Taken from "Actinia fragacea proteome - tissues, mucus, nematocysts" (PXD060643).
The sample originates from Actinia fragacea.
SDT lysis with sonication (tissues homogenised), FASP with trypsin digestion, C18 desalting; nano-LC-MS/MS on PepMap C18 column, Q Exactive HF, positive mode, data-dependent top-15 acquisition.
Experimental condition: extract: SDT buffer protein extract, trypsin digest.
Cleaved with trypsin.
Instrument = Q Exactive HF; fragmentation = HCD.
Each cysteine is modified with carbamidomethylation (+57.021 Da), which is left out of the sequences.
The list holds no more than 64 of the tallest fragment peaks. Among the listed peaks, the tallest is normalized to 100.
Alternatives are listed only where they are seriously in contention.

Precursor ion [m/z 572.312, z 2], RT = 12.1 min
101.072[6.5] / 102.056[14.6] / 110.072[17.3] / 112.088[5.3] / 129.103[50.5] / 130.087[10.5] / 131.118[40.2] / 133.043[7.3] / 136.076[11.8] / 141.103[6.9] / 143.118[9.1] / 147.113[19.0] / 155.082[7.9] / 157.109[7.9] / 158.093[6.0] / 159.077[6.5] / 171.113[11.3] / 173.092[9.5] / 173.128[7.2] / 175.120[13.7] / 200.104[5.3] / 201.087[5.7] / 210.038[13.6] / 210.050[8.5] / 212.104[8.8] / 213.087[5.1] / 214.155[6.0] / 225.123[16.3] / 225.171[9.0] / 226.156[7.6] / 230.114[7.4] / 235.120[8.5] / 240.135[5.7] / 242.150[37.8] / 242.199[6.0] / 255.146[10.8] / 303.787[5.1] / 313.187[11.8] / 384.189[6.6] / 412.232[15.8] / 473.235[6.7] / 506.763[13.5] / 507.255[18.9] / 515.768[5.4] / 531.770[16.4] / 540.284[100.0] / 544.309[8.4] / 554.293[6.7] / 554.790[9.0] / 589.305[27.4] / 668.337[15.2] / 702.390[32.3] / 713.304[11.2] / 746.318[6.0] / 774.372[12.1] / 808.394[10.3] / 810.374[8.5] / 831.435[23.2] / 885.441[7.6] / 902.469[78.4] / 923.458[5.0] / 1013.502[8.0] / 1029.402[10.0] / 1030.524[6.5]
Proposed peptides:
* LQAELGNRDK: 99%
PTMs: none
Molecular formula: C47H82N16O17
Monoisotopic mass: 1142.6044 Da
Matched intensity: 44%
Backbone bonds with an ion: 6 of 9
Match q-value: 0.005
Source protein: Major antigen-like (LOC116302485, A0A6P8ILG1)
Position in protein: 1683-1692
Observed mass: 1142.609 Da
Fragment annotation: 101.072 = Imm-Q | 102.056 = Imm-E | 112.088 = Imm-R-NH3 | 129.103 = y1-H2O | 130.087 = y1-NH3 | 147.113 = y1 | 214.155 = a2 | 225.123 = b2-NH3 | 242.150 = b2 | 313.187 = b3 | 506.763 = y9-H2O 2+ | 507.255 = y9-NH3 2+ | 515.768 = y9 2+ | 589.305 = y5 | 702.390 = y6 | 831.435 = y7 | 885.441 = y8-NH3 | 902.469 = y8 | 1013.502 = y9-NH3 | 1030.524 = y9